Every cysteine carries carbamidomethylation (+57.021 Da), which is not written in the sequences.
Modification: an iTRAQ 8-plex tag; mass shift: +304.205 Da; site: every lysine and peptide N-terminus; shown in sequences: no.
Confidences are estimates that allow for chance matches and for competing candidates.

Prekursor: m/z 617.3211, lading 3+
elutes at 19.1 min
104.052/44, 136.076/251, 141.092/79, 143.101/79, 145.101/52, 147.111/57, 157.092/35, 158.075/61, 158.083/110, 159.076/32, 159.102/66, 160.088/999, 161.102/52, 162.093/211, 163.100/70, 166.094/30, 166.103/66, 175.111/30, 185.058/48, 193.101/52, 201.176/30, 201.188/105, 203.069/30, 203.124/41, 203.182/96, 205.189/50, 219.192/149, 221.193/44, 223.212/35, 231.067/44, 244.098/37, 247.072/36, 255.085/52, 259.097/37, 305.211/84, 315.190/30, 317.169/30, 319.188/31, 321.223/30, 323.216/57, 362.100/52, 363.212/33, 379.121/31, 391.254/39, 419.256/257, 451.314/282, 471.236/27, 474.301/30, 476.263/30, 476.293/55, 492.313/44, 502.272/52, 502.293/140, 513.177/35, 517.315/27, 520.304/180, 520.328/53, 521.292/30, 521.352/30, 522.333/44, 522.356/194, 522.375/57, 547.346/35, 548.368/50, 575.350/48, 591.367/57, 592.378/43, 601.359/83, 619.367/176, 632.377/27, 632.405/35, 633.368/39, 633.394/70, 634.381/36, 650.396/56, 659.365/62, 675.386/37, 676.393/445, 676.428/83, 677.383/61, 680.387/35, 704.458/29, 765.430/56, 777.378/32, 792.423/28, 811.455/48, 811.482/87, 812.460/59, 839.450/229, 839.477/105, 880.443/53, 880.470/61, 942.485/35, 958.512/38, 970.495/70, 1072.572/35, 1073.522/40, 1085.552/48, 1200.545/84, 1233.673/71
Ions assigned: y1 at 451.314 | y2 at 522.356 | y4 at 765.430 | y5 at 880.470 | b1 at 419.256 | b2 at 520.304 | b3 at 619.367 | b4 at 676.393 | b5 at 839.450 | b6 at 970.495 | b8 at 1200.545 | y3-H2O at 632.405 | y3-NH3 at 633.394 | b2-H2O at 502.293 | b3-H2O at 601.359 | b4-NH3 at 659.365 | a1 at 391.254 | a2 at 492.313 | a3 at 591.367 | a5 at 811.455 | int. MDD at 362.100 | M immonium at 104.052 | Y immonium at 136.076 | intact tag at 305.211
Candidate peptides:
- NTVGYMDDQAK (confident, 99%)
Mods: only the fixed ones
Theoretical neutral mass: 1848.9501 Da
Intensity explained: 39%
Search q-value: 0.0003
Species: Mus musculus

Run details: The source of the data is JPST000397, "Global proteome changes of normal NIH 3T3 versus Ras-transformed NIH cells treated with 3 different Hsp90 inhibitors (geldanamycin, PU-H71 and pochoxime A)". Source organism: Mus musculus. Cell pellets after 24 h inhibitor or DMSO treatment; tryptic digestion, iTRAQ 8-plex labelling, peptide fractionation, LC-MS/MS on TripleTOF 5600, quantification with ProteinPilot. Experimental condition: material: cultured fibroblast cells; time: 24 h treatment; medium: DMEM with 10% fetal bovine serum; mixed in run: normal NIH-3T3 and Ras-transformed NIH-3T3 cells treated with vehicle (DMSO), geldanamycin, PU-H71 or pochoxime A. Enzyme: trypsin. The mass spectrometer used for acquisition was TripleTOF 5600.